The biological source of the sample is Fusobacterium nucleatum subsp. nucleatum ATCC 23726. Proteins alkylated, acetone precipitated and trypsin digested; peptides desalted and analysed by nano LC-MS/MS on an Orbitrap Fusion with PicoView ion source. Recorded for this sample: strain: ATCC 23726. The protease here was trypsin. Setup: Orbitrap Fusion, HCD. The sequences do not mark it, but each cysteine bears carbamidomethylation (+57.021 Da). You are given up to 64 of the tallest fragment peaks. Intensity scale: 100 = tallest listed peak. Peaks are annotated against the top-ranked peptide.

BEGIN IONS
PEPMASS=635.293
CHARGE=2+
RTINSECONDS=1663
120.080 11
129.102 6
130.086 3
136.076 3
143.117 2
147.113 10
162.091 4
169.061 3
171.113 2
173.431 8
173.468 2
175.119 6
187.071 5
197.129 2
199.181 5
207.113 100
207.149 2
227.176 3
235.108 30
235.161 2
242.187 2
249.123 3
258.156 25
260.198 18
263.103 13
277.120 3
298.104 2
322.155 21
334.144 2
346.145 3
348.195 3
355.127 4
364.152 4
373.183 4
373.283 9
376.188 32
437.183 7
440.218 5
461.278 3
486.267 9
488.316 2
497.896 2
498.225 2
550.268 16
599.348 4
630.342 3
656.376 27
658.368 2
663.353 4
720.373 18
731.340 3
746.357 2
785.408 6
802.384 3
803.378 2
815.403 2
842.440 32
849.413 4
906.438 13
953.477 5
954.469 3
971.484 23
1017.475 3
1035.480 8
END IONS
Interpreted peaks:
175.12 → y1+ +R
322.16 → y2+ +M(ox)
437.18 → y3+ +D
550.27 → y4+ +L
663.35 → y5+ +I
720.37 → y6+ +G
849.41 → y7+ +E
906.44 → y8+ +G
1035.48 → y9+ +E
235.11 → b2+ +SF
364.15 → b3+ +E
258.16 → y2-CH4SO+
373.18 → y3-CH4SO+
486.27 → y4-CH4SO+
656.38 → y6-CH4SO+
842.44 → y8-CH4SO+
971.48 → y9-CH4SO+
1017.48 → y9-H2O+
346.15 → b3-H2O+
815.40 → b8-H2O+
207.11 → a2+
143.12 → internal GI-CO
169.06 → internal EG-H2O
171.11 → internal GI
187.07 → internal EG
199.18 → internal IL-CO
227.18 → internal IL
249.12 → internal FE-CO
277.12 → internal FE
334.14 → internal FEG
120.08 → imm(F)
Interpretation: SFEGEGILDM(ox)R
Probability: 0.99
Competing matches: none in contention
Modified residues: oxidation on M10 | Chemical formula: C53H84N14O20S | Monoisotopic mass: 1268.5707 Da | Intensity explained: 70% | Backbone bonds with an ion: 9 of 10 | Source protein: ATPase AAA-type core domain-containing protein (HMPREF0397_1131, D5RD46) | Location: 12-22 | Neutral mass: 1268.571 Da | Order not fixed by the main ion series: S1-F2